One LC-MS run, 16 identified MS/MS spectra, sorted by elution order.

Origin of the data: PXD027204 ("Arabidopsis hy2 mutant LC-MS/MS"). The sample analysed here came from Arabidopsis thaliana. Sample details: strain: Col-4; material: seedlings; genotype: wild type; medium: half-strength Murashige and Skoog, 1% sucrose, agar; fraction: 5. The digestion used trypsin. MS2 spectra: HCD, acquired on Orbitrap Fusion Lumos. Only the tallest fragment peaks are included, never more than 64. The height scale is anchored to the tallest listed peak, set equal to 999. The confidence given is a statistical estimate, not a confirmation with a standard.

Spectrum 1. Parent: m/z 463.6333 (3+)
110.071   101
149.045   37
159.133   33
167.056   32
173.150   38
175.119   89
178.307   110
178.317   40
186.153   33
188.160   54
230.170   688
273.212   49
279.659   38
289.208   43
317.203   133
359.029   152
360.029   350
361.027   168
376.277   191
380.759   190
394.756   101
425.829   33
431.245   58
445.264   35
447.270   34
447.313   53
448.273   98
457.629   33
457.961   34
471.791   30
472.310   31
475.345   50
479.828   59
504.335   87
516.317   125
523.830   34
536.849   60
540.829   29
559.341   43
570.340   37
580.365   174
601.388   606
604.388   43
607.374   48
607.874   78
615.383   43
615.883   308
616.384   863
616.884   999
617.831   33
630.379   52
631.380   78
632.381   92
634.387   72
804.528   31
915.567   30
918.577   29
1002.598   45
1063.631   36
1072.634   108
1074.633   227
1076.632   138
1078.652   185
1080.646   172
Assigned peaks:
230.170  tag ion
289.208  a_1
317.203  b_1
376.277  y_1
394.756  b_3²⁺
431.245  b_2
447.313  y_2
457.629  precursor-H2O³⁺
457.961  precursor-NH3³⁺
471.791  b_5²⁺
479.828  y_5²⁺
504.335  y_3
536.849  y_6²⁺
601.388  y_4
Call: (+229.16)-SNK(+229.16)PGAK(+229.16), very high

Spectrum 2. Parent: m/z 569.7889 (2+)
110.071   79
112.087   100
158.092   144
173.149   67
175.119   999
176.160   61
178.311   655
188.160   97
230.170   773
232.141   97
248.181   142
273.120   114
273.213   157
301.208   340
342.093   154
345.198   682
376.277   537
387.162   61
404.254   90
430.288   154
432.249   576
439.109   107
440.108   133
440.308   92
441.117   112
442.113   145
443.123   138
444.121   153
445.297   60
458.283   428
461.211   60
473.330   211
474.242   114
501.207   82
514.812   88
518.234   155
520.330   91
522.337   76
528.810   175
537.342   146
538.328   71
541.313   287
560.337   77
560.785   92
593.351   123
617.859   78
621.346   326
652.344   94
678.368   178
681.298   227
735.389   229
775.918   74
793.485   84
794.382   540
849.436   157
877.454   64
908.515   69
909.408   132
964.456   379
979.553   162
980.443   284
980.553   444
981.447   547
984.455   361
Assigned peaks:
112.087  immonium R-NH3
158.092  y_1-NH3
175.119  y_1
230.170  tag ion
273.120  y_2-NH3
345.198  b_1
387.162  y_3-NH3
430.288  a_2
458.283  b_2
461.211  y_4
501.207  y_5-NH3
518.234  y_5
560.785  precursor-H2O²⁺
593.351  a_3
621.346  b_3
678.368  b_4
681.298  y_6
735.389  b_5
794.382  y_7
849.436  b_6
964.456  b_7
Call: (+229.16)-DLYGGNDR, very high

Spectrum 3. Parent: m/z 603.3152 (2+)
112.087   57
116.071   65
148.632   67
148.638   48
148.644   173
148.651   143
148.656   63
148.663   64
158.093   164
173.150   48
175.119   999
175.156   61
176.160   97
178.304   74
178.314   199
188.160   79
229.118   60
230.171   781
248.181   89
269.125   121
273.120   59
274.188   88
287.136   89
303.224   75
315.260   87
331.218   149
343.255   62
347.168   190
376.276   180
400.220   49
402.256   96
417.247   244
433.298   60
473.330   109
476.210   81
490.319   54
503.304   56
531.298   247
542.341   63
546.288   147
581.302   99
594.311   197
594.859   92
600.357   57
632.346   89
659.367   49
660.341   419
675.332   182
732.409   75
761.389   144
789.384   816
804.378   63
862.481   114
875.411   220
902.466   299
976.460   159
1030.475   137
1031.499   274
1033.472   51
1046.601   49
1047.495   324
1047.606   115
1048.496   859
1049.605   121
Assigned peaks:
112.087  immonium R-NH3
158.093  y_1-NH3
175.119  y_1
230.171  tag ion
287.136  y_2-NH3
303.224  a_1
331.218  b_1
400.220  y_3-NH3
402.256  b_2
417.247  y_3
503.304  a_3
531.298  b_3
546.288  y_4
594.311  precursor-H2O²⁺
632.346  a_4
660.341  b_4
675.332  y_5
761.389  a_5
789.384  b_5
804.378  y_6
875.411  y_7
902.466  b_6
Call: (+229.16)-TAEEELER, very high

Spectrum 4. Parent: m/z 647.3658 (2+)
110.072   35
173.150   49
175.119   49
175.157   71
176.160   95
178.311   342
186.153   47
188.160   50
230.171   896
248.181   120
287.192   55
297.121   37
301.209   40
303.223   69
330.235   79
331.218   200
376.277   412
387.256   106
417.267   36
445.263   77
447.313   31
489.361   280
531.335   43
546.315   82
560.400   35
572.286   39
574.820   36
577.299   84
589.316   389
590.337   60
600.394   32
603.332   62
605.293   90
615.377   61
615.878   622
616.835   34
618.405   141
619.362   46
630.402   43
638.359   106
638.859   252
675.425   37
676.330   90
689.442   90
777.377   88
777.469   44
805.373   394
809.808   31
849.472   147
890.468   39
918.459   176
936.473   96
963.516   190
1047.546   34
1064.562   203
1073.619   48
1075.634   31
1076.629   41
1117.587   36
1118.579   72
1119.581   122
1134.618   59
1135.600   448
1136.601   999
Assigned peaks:
230.171  tag ion
303.223  a_1
331.218  b_1
376.277  y_1
417.267  a_2
445.263  b_2
489.361  y_2
577.299  a_3
600.394  y_3-H2O
605.293  b_3
618.405  y_3
638.359  precursor-H2O²⁺
638.859  precursor-NH3²⁺
676.330  b_4
689.442  y_4
777.377  a_5
805.373  b_5
849.472  y_5
890.468  a_6
918.459  b_6
963.516  y_6
Call: (+229.16)-TNC(+57.02)AELK(+229.16), very high

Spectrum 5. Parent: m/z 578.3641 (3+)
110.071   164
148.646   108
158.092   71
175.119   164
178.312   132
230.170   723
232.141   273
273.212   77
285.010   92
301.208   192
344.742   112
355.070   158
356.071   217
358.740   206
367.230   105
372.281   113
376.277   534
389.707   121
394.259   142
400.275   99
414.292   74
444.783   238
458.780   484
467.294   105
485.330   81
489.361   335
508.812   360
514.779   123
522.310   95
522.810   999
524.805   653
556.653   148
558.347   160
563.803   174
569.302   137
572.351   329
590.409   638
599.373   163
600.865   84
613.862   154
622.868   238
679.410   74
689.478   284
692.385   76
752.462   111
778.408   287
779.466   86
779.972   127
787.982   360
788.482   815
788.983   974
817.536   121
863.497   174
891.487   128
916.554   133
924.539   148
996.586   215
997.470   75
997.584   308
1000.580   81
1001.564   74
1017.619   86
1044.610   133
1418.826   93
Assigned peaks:
230.170  tag ion
358.740  b_2²⁺
376.277  y_1
394.259  b_3²⁺
458.780  b_4²⁺
489.361  y_2
522.810  b_5²⁺
590.409  y_3
613.862  b_7-H2O²⁺
622.868  b_7²⁺
679.410  b_8²⁺
689.478  y_4
817.536  y_5
916.554  b_4
1017.619  y_7
1044.610  b_5
Call: (+229.16)-K(+229.16)EAEQVTLK(+229.16), very high

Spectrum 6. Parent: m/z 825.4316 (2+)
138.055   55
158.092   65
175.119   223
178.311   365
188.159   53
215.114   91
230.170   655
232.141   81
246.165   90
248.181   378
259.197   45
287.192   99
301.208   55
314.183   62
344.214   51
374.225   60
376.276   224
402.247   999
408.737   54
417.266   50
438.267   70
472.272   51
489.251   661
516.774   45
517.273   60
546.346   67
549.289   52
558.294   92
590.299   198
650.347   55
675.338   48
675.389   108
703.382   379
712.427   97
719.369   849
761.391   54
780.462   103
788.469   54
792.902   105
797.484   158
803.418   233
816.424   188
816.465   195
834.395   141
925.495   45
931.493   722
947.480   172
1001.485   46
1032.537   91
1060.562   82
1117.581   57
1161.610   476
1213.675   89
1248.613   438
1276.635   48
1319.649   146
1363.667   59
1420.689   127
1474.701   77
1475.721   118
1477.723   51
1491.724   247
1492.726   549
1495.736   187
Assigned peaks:
158.092  y_1-NH3
175.119  y_1
215.114  y_2-NH3
230.170  tag ion
232.141  y_2
259.197  a_1
287.192  b_1
314.183  y_3-NH3
374.225  b_2
402.247  y_4
489.251  b_3
517.273  y_5
590.299  b_4
675.389  a_5
703.382  b_5
719.369  y_7
788.469  a_6
816.424  precursor-H2O²⁺
816.465  b_6
834.395  y_8
931.493  b_7
947.480  y_9
1032.537  b_8
1060.562  y_10
1161.610  y_11
1248.613  b_10
1276.635  y_12
1319.649  b_11
1363.667  y_13
Call: (+229.16)-GSDTLLDTTDAVGR, very high

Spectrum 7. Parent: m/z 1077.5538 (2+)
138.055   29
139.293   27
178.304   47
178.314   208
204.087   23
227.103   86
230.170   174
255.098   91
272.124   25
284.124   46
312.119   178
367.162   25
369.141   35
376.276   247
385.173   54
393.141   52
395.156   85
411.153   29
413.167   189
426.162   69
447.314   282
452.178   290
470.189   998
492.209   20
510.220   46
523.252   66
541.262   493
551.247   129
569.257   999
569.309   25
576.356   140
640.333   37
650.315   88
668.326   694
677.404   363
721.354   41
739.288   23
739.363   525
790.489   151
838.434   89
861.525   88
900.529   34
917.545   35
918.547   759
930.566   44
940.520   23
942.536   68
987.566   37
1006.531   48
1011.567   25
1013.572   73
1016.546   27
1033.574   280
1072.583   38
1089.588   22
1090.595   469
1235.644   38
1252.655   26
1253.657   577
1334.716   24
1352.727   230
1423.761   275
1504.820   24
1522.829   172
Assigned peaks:
230.170  tag ion
255.098  b_2-CH4SO
312.119  b_3-CH4SO
376.276  y_1
413.167  b_4-CH4SO
447.314  y_2
470.189  b_5-CH4SO
569.257  b_6-CH4SO
576.356  y_3
668.326  b_7-CH4SO
677.404  y_4
739.363  b_8-CH4SO
790.489  y_5
838.434  b_9-CH4SO
861.525  y_6
900.529  y_7-H2O
918.547  y_7
1072.583  y_9-NH3
1235.644  y_10-NH3
1334.716  y_11-NH3
1504.820  y_13-NH3
Call: (+42.01)-M(+15.99)EGTGVVAVYGNGAITEAK(+229.16), high

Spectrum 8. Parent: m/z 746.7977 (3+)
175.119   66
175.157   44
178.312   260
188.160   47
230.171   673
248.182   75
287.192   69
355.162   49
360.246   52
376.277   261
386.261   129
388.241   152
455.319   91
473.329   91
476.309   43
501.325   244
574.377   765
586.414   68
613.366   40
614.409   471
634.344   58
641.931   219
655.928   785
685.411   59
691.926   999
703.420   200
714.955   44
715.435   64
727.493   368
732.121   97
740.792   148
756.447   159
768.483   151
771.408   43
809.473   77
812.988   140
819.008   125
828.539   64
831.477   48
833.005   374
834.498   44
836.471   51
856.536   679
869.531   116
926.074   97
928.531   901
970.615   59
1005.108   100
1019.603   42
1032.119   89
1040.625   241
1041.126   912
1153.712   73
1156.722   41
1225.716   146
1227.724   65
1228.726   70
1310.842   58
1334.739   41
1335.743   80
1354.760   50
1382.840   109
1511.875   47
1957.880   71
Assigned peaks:
230.171  tag ion
287.192  b_1
355.162  int. PQE
360.246  a_2
376.277  y_1
388.241  b_2
455.319  int. PK(+229.16)
473.329  a_3
501.325  b_3
574.377  y_3
586.414  a_4
614.409  b_4
655.928  b_8²⁺
685.411  y_4-H2O
691.926  y_8²⁺
703.420  y_4
727.493  b_5
740.792  precursor-H2O³⁺
756.447  y_9²⁺
768.483  b_10²⁺
809.473  int. PK(+229.16)PQE
812.988  y_10²⁺
828.539  a_6
831.477  y_5
833.005  b_11²⁺
856.536  b_6
869.531  y_11²⁺
926.074  y_12²⁺
928.531  y_6
1310.842  b_8
1382.840  y_8
1511.875  y_9
Call: (+229.16)-GTLLIEPK(+229.16)PQEPTK(+229.16), very high

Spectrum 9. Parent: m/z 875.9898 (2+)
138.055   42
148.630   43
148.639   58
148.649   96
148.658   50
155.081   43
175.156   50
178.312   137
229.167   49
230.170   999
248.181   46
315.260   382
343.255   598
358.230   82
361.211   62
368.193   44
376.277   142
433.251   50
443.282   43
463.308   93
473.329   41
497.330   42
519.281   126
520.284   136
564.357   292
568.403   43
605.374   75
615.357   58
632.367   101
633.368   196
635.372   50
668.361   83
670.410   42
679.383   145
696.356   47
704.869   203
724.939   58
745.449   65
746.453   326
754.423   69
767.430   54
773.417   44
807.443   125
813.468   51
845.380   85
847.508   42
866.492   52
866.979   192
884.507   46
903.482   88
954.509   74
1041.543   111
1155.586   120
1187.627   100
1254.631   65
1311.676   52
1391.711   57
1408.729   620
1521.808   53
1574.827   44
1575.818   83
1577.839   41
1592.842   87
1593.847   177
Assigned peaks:
155.081  int. PG
230.170  tag ion
315.260  a_1
343.255  b_1
368.193  int. PGVN
376.277  y_1
463.308  y_2
497.330  b_3
564.357  y_3
679.383  y_4
696.356  y_11-NH3²⁺
704.869  y_11²⁺
807.443  y_5
866.979  precursor-H2O²⁺
954.509  y_6
1041.543  y_7
1155.586  y_8
1187.627  b_9
1311.676  y_10
1391.711  y_11-NH3
1408.729  y_11
Call: (+229.16)-LPGVNSFQDTSK(+229.16), very high

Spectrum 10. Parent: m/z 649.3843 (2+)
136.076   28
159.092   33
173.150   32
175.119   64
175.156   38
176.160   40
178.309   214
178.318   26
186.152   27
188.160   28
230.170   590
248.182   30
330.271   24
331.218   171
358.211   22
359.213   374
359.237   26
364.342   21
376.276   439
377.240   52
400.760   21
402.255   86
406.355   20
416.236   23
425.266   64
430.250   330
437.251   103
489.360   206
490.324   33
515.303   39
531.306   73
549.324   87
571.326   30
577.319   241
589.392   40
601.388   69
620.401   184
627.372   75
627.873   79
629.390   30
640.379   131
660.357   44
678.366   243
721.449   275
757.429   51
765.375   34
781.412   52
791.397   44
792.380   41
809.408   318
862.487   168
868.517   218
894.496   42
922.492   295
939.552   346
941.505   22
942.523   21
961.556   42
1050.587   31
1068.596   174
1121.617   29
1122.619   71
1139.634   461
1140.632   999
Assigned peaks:
230.170  tag ion
331.218  a_1
359.213  b_1
376.276  y_1
402.255  a_2
430.250  b_2
489.360  y_2
549.324  a_3
577.319  b_3
620.401  y_3
640.379  precursor-H2O²⁺
660.357  b_4-H2O
678.366  b_4
721.449  y_4
781.412  a_5
791.397  b_5-H2O
809.408  b_5
868.517  y_5
894.496  a_6
922.492  b_6
939.552  y_6
Call: (+229.16)-EAFTMLK(+229.16), very high

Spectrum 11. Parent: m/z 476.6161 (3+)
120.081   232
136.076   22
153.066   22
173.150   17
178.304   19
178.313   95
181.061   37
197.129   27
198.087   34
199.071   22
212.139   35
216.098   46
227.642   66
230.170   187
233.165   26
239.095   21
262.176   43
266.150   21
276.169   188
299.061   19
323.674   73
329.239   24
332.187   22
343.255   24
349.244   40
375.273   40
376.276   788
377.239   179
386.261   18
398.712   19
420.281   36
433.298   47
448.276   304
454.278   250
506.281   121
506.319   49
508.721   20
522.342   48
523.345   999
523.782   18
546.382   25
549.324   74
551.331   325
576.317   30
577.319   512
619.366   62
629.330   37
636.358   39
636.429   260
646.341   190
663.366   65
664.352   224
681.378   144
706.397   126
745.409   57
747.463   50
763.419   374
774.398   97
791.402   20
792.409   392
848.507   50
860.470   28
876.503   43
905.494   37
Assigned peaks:
120.081  immonium F
198.087  int. SQ-H2O
216.098  int. SQ
230.170  tag ion
262.176  y_2²⁺
349.244  a_1
376.276  y_1
377.239  b_1
420.281  a_2
448.276  b_2
506.319  y_2-NH3
523.345  y_2
549.324  a_3
577.319  b_3
636.358  a_4
636.429  y_3
646.341  b_4-H2O
664.352  b_4
747.463  y_4-NH3
774.398  b_5-H2O
792.409  b_5
905.494  b_6
Call: (+229.16)-FAESQLFK(+229.16), very high

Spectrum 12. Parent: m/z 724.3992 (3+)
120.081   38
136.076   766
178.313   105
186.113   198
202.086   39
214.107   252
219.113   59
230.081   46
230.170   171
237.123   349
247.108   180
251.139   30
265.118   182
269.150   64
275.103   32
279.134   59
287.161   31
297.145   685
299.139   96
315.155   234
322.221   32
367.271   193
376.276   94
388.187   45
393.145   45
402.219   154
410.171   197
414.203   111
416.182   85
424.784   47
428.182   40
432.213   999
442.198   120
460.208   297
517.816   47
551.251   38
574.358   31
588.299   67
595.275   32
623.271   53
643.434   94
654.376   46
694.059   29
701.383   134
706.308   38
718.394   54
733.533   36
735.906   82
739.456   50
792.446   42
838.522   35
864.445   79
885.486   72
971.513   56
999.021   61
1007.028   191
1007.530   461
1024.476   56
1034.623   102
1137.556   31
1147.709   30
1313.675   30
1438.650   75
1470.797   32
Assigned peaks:
136.076  immonium Y
230.170  tag ion
367.271  y_2²⁺
376.276  y_1
402.219  b_2
424.784  y_3²⁺
517.816  y_5²⁺
574.358  y_6²⁺
588.299  b_3
654.376  y_7²⁺
701.383  b_4
718.394  precursor-H2O³⁺
733.533  y_2
735.906  y_8²⁺
792.446  y_9²⁺
864.445  b_5
885.486  y_10²⁺
1024.476  b_6
1034.623  y_5
1137.556  b_7
1147.709  y_6
1438.650  b_10
1470.797  y_8
Call: (+229.16)-GDWIYC(+57.02)IGEDK(+229.16)K(+229.16), very high

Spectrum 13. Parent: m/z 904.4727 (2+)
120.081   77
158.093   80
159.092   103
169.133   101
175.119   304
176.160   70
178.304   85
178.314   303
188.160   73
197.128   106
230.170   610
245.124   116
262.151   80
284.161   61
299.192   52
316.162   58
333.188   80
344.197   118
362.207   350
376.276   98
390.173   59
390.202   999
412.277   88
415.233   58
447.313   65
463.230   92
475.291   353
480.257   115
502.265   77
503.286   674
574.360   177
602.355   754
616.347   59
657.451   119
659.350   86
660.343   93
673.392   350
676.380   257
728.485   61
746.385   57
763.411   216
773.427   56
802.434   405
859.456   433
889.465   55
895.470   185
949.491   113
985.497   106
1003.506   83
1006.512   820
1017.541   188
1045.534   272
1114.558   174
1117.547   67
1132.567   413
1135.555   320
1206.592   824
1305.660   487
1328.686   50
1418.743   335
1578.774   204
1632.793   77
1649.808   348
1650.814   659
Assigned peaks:
120.081  immonium F
158.093  y_1-NH3
159.092  immonium W
169.133  int. PV-CO
175.119  y_1
197.128  int. PV
230.170  tag ion
245.124  y_2-NH3
262.151  y_2
284.161  int. SPV
316.162  y_3-NH3
333.188  y_3
344.197  int. PVF
362.207  a_1
390.202  b_1
415.233  int. PVFA
463.230  y_4-NH3
475.291  a_2
480.257  y_4
502.265  int. PVFAS
503.286  b_2
574.360  a_3
602.355  b_3
659.350  y_6-NH3
673.392  b_4
676.380  y_6
746.385  y_7-NH3
763.411  y_7
802.434  b_5
859.456  b_6
895.470  precursor-H2O²⁺
949.491  y_8
1006.512  y_9
1017.541  a_7
1045.534  b_7
1114.558  b_8-H2O
1117.547  y_10-H2O
1132.567  b_8
1135.555  y_10
1206.592  y_11
1305.660  y_12
1328.686  b_10
1418.743  y_13
Call: (+229.16)-C(+57.02)LVAEGWSPVFASR, very high

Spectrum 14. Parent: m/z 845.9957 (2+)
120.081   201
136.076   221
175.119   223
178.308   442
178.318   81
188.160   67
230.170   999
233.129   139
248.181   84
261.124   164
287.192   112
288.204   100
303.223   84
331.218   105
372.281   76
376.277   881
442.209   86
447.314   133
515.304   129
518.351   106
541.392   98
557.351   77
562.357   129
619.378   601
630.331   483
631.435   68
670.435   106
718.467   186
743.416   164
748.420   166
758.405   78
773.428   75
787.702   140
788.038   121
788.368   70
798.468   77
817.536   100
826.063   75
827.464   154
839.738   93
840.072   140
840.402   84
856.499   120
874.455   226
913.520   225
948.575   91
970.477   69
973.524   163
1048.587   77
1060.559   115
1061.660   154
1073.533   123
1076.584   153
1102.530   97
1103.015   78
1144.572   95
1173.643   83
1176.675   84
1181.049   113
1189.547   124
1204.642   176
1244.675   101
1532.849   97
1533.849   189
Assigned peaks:
230.170  tag ion
287.192  b_1
372.281  a_2
376.277  y_1
447.314  y_2
515.304  b_3
518.351  y_3
630.331  b_4
631.435  y_4
718.467  y_5
743.416  b_5
817.536  y_6
874.455  b_6
948.575  y_7
973.524  b_7
1060.559  b_8
1061.660  y_8
1173.643  b_9
1244.675  b_10
Call: (+229.16)-GIDDIMVSLAAK(+229.16), very high

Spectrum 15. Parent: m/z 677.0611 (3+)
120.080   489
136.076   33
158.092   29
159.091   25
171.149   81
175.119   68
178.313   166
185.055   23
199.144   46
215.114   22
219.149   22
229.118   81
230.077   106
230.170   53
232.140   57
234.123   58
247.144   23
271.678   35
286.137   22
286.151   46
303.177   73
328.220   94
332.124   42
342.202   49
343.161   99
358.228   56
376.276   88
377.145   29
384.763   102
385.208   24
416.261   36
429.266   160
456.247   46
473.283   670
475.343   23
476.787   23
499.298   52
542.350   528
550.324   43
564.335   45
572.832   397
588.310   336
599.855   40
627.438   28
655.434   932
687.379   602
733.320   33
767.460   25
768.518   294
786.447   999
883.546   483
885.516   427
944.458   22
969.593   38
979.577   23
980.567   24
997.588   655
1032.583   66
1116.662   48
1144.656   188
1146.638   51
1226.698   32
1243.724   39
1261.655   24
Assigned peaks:
120.080  immonium F
158.092  y_1-NH3
171.149  int. VV-CO
175.119  y_1
199.144  int. VV
215.114  y_2-NH3
219.149  int. FV-CO
229.118  int. LD
230.077  int. DN
230.170  tag ion
232.140  y_2
247.144  int. FV
286.151  y_3-NH3
303.177  y_3
342.202  int. LLD
343.161  int. LDN
358.228  b_1
377.145  int. DNF
385.208  int. VDGL
416.261  y_4
429.266  b_2
456.247  int. LLDN
473.283  y_5
542.350  b_3
588.310  y_6
627.438  a_4
655.434  b_4
687.379  y_7
768.518  b_5
786.447  y_8
883.546  b_6
885.516  y_9
969.593  a_7
979.577  b_7-H2O
980.567  b_7-NH3
997.588  b_7
1032.583  y_10
1116.662  a_8
1144.656  b_8
1226.698  b_9-NH3
1243.724  b_9
1261.655  y_12
Call: (+229.16)-QALLLDNFVVVDGLAGR, very high

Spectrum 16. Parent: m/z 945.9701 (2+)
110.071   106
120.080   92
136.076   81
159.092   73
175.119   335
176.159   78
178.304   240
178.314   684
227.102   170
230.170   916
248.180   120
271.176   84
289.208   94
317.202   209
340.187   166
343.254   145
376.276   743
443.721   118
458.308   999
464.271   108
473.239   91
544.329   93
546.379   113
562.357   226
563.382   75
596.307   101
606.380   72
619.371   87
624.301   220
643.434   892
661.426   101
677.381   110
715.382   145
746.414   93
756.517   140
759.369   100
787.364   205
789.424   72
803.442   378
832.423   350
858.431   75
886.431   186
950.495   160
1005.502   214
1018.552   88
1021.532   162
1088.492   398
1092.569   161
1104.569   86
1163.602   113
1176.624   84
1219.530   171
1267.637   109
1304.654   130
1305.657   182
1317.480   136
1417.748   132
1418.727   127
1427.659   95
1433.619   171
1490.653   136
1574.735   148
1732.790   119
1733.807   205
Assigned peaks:
120.080  immonium F
136.076  immonium Y
175.119  y_1
230.170  tag ion
271.176  y_2-NH3
289.208  a_1
317.202  b_1
458.308  y_4
464.271  b_2
596.307  a_3
624.301  b_3
759.369  a_4
787.364  b_4
803.442  y_7
886.431  b_5
1005.502  y_9
1088.492  b_7
1104.569  y_10
1219.530  b_8
1267.637  y_11
1427.659  y_12
1433.619  b_10
1490.653  b_11
1574.735  y_13
Call: (+229.16)-SFC(+57.02)YVSDMVDGLIR, very high